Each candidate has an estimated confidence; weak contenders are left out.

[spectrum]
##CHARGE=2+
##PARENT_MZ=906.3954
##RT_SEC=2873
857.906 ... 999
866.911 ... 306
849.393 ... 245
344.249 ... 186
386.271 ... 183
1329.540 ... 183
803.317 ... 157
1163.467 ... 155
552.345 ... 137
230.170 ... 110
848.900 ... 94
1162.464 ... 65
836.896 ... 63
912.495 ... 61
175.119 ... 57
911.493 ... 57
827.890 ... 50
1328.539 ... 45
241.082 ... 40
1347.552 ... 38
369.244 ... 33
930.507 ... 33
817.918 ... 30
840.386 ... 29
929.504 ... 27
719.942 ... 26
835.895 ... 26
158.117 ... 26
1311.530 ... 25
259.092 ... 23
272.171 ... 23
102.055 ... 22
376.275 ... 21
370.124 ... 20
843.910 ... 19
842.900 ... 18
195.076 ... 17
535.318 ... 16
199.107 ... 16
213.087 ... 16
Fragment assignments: 175.119 y1, 803.317 y7, 1162.464 y10, 386.271 b1, 1328.539 y12-H3PO4, 552.345 b3-H3PO4, 911.493 b6-H3PO4, 230.170 cleaved tag, 912.495 b6-H3PO4 iso1
Putative peptide: [+229.1629]-RPS[+79.9663]PFDAGTYSC[+45.9877]R 90%
Calculated monoisotopic mass: 1810.7735 Da; Precursor mass error: +1.5 ppm; Matched intensity: 24%; Backbone bonds with an ion: 4 of 12; Taxon: Mus musculus; Precursor neutral mass: 1810.776 Da

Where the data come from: The biological material was derived from Mus musculus. The sample: strain: C57BL/6J; material: quadriceps muscle; extract: TiO2 phosphopeptide enrichment (acetyl-lysine flow-through); sex: female; mixed groups: young, aged, aged + Corylin, pooled reference. For digestion, trypsin was used. These spectra were measured on Orbitrap Fusion Lumos.